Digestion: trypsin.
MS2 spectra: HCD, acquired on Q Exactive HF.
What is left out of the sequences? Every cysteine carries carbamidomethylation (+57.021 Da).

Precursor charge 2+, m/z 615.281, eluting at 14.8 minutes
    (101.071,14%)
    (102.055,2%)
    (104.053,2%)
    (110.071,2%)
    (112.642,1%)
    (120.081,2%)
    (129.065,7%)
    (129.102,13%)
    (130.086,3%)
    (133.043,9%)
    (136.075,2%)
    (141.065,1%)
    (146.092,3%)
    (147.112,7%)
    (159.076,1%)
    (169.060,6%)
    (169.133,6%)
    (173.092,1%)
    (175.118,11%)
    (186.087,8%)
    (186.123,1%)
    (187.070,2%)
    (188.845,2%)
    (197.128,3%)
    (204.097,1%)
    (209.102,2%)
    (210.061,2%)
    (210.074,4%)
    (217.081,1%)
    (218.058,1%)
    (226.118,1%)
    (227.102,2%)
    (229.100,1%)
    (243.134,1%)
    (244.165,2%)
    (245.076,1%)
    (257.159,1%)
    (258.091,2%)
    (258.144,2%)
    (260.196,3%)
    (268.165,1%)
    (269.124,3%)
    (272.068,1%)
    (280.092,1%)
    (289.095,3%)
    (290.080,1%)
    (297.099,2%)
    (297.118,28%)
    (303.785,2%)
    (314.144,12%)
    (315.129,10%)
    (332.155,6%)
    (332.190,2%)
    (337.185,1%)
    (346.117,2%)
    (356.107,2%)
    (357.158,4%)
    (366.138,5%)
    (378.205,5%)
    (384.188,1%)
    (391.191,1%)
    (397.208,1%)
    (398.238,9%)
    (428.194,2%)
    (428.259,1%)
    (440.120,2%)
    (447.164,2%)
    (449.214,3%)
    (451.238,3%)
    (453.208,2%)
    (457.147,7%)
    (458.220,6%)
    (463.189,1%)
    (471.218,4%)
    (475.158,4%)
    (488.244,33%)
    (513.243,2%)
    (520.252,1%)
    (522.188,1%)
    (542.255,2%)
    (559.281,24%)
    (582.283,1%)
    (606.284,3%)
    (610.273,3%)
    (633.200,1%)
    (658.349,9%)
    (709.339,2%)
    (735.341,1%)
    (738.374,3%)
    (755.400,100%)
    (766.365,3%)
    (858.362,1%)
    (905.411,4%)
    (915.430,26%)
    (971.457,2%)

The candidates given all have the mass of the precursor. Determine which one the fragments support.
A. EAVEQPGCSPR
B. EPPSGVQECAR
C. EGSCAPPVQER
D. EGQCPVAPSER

D, sequence EGQCPVAPSER.

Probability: 0.99
Marked peaks: y1 +R = 175.118, y3 +SE = 391.191, y4 +P = 488.244, y5 +A = 559.281, y6 +V = 658.349, y7 +P = 755.400, y7++ = 378.205, y8 +C = 915.430, y8++ = 458.220, b2 +EG = 187.070, b3 +Q = 315.129, b4 +C = 475.158, y4-NH3 = 471.218, y5-NH3 = 542.255, y7-NH3 = 738.374, y8-H2O++ = 449.214, y9-H2O++ = 513.243, b2-H2O = 169.060, b3-H2O = 297.118, b4-H2O = 457.147, a1 = 102.055, a2 = 159.076, a4 = 447.164, internal-PV-CO = 169.133, internal-GQ = 186.087, internal-PV = 197.128, internal-SE = 217.081, internal-CP = 258.091, internal-PVA = 268.165, internal-QC = 289.095, internal-GQC = 346.117, internal-CPV = 357.158, internal-CPVA = 428.194, imm Q = 101.071, imm C(cam) = 133.043